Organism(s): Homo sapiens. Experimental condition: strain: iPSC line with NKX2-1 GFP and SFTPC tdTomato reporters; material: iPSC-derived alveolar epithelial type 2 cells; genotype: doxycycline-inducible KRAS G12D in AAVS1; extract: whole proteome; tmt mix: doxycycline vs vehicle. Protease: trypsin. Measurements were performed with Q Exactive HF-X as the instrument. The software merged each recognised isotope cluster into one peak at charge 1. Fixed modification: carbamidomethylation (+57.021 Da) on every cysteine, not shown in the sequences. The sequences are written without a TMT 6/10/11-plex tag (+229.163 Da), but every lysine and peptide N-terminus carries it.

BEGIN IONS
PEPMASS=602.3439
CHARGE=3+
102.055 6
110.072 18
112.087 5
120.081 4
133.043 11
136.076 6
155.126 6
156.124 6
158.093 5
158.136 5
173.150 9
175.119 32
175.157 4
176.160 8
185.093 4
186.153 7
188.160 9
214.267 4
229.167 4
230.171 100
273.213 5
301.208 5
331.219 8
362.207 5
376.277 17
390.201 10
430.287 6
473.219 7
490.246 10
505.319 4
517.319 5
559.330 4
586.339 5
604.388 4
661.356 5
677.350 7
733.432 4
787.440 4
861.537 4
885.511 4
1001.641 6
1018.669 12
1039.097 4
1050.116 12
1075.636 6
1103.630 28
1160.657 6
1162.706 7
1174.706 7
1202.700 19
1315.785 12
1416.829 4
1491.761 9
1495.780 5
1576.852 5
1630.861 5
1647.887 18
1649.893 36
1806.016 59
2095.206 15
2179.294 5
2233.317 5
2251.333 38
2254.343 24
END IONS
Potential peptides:
1) CVQKEVLPSMR [0.99]
Modified residues: only the fixed ones | Precursor mass error: -0.3 ppm | Organism: Homo sapiens | Observed mass: 1804.010 Da | Order not fixed by the main ion series: V2-E5, P8-M10
Explained peaks:
imm(E)	102.055
imm(R-NH3)	112.087
imm(C(cam))	133.043
y(1)-NH3	158.093
y(1)	175.119
intact tag	230.171
a(1)	362.207
b(1)	390.201
y(4)-NH3	473.219
y(4)	490.246
y(8)-NH3++	586.339
a(5)	1075.636
b(5)	1103.630
a(6)	1174.706
b(6)	1202.700
b(7)	1315.785